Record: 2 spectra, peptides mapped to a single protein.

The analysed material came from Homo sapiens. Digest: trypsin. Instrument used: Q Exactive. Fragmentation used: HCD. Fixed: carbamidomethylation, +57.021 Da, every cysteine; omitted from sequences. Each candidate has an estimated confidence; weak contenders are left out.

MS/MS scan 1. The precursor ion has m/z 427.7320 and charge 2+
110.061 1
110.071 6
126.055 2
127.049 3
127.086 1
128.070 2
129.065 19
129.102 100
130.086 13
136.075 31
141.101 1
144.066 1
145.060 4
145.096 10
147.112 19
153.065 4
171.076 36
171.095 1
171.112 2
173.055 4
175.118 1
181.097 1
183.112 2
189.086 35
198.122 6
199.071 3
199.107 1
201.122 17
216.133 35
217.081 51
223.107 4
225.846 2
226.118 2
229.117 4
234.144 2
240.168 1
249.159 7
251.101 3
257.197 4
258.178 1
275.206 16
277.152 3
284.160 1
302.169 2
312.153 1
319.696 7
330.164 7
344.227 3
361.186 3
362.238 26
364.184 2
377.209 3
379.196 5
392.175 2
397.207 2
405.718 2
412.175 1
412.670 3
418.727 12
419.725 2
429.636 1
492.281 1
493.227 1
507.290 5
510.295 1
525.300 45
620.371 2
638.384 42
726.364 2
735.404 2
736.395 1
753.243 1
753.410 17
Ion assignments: 129.102 = y1-H2O; 217.081 = b2; 525.300 = y4; 638.384 = y5; 216.133 = int. SK; 189.086 = a2; 136.075 = Y immonium; 362.238 = y3; 147.112 = y1; 753.410 = y6; 201.122 = int. DI-CO; 275.206 = y2; 130.086 = y1-NH3; 418.727 = prec-H2O++; 330.164 = b3; 249.159 = int. IY-CO; 319.696 = y5++; 198.122 = int. SK-H2O; 379.196 = int. YSK; 507.290 = y4-H2O; 229.117 = int. DI; 257.197 = y2-H2O; 223.107 = int. YS-CO; 199.071 = b2-H2O; 377.209 = y6++; 251.101 = int. YS; 277.152 = int. IY; 344.227 = y3-H2O; 361.186 = int. YSK-H2O; 620.371 = y5-H2O; 302.169 = a3; 735.404 = y6-H2O; 364.184 = int. IYS; 312.153 = b3-H2O; 258.178 = y2-NH3; 493.227 = b4; 492.281 = int. IYSK
Candidate: TDIYSKK, confident

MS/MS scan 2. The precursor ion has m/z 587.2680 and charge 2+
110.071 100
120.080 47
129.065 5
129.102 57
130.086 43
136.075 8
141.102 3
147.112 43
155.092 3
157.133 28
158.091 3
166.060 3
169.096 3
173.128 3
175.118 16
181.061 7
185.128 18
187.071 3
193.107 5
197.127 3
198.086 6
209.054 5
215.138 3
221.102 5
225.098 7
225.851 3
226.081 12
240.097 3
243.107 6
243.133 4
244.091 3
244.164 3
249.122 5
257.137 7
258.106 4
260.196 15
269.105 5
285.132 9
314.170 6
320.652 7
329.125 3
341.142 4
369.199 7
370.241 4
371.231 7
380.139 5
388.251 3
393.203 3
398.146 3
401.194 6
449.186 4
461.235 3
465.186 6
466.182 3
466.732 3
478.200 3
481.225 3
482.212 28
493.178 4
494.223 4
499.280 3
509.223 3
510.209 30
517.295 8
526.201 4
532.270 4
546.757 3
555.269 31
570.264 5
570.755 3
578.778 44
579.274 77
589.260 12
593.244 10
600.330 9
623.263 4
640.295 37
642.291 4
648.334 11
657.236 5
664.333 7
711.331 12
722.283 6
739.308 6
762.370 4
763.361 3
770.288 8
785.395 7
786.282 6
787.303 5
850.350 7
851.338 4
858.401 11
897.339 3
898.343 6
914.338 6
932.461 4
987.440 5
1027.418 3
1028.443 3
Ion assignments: 110.071 = H immonium; 129.102 = y1-H2O; 120.080 = F immonium; 147.112 = y1; 130.086 = y1-NH3; 555.269 = prec-CH4SO++; 510.209 = b4; 482.212 = a4; 260.196 = y2; 226.081 = b2; 593.244 = b5-CH4SO; 600.330 = y5-CH4SO; 517.295 = y4; 664.333 = y5; 371.231 = y3-NH3; 369.199 = y6-CH4SO++; 198.086 = a2; 914.338 = b7; 722.283 = b6-CH4SO; 786.282 = b6; 401.194 = y6++; 209.054 = b2-NH3; 657.236 = b5; 370.241 = y3-H2O; 493.178 = b4-NH3; 1027.418 = b8; 388.251 = y3; 329.125 = b5++; 499.280 = y4-H2O
Candidate: (pyro)-QNFHM(ox)EQLK, confident
Apparently also in the isolation window: ALEFAPACHR/2 at m/z 586.28, with 175.118 = y1; 185.128 = b2; 314.170 = b3; 461.235 = b4; 532.270 = b5; 640.295 = y5; 711.331 = y6; 858.401 = y7; 987.440 = y8

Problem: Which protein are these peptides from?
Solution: SWI/SNF complex subunit SMARCC1 (SMARCC1, Q92922).

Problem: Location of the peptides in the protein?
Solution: TDIYSKK (603-609), QNFHMEQLK (940-948).

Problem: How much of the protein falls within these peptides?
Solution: Coverage by residue: 16 of 1105 (1%).